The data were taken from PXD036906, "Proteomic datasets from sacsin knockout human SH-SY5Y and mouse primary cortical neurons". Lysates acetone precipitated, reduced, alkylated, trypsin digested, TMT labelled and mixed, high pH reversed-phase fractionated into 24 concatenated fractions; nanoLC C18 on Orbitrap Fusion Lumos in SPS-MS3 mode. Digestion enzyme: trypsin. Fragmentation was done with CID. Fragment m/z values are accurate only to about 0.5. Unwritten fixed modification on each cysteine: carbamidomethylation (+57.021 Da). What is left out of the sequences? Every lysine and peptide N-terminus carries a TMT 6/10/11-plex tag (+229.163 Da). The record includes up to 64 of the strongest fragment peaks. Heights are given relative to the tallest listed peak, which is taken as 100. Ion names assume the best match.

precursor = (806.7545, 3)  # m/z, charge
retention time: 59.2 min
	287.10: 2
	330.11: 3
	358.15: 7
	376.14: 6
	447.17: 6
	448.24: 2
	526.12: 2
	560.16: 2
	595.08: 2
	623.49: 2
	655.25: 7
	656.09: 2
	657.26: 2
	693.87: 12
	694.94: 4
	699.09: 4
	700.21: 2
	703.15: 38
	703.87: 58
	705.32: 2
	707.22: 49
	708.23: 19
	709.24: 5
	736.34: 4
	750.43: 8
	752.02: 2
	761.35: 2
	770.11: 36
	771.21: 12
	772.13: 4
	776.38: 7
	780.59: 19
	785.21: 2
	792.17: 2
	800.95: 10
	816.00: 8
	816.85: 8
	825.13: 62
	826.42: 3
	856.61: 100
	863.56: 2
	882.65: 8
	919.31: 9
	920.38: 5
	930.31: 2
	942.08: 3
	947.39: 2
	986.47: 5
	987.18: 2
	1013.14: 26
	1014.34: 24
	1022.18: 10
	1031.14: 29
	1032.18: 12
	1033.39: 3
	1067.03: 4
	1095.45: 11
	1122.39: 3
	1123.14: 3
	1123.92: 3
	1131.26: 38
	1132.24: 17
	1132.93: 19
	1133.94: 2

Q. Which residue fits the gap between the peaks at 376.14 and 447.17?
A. Measured gap 71.03 versus residue mass 71.04: a match to alanine (A).

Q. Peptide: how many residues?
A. 18 residues in total.

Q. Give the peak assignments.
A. 376.14 is y1 +K, 447.17 is y2 +A, 560.16 is y3 +I, 707.22 is y4 +F, 919.31 is y6 +PD, 703.87 is y10++, 825.13 is y12++ +QD, 1031.14 is y16++, 287.10 is b1 +G, 526.12 is b4 +APA, 770.11 is b6 +ED, 693.87 is b11++, 750.43 is b12++ +L, 856.61 is b14++ +PD, 986.47 is b16++ +FI, 448.24 is y2 isotope, 708.23 is y4 isotope, 771.21 is b6 isotope, 920.38 is y6 isotope

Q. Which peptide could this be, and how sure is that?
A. GAPAEDQDCGRLPDFIAK - 99%

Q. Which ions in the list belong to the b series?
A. b1, b4, b6, b11, b12, b14 and b16.

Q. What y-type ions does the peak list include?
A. y1, y2, y3, y4, y6, y10, y12 and y16.